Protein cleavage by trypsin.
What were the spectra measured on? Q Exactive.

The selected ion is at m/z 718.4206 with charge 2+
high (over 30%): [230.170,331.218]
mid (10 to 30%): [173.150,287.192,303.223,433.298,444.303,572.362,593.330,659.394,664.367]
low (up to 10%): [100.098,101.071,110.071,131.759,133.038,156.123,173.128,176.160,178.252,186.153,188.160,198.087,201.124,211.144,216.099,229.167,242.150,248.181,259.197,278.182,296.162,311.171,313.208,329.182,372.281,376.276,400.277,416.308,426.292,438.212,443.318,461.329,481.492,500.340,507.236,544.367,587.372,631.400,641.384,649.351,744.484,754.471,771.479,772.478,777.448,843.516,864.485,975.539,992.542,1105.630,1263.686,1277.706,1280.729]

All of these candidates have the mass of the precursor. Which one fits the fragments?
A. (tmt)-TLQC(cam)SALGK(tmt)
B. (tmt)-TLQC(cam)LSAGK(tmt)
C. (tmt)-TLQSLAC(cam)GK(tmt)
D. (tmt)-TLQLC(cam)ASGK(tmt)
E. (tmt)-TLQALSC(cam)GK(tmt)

Selected: C, (tmt)-TLQSLAC(cam)GK(tmt). Counting the matched b and y ions gives 8 for A, 8 for B, 14 for C, 8 for D and 10 for E.

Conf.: 0.99
Ion assignments: [(376.28, "y1"), (433.30, "y2"), (593.33, "y3"), (664.37, "y4"), (777.45, "y5"), (864.49, "y6"), (992.54, "y7"), (1105.63, "y8"), (331.22, "b1"), (444.30, "b2"), (572.36, "b3"), (659.39, "b4"), (772.48, "b5"), (843.52, "b6"), (426.29, "b2-H2O"), (641.38, "b4-H2O"), (754.47, "b5-H2O"), (303.22, "a1"), (416.31, "a2"), (544.37, "a3"), (631.40, "a4"), (744.48, "a5"), (173.13, "internal-SL-CO"), (198.09, "internal-QS-H2O"), (201.12, "internal-SL"), (216.10, "internal-QS"), (242.15, "internal-LQ"), (311.17, "internal-LQS-H2O"), (329.18, "internal-LQS"), (101.07, "immonium Q"), (230.17, "tag ion")]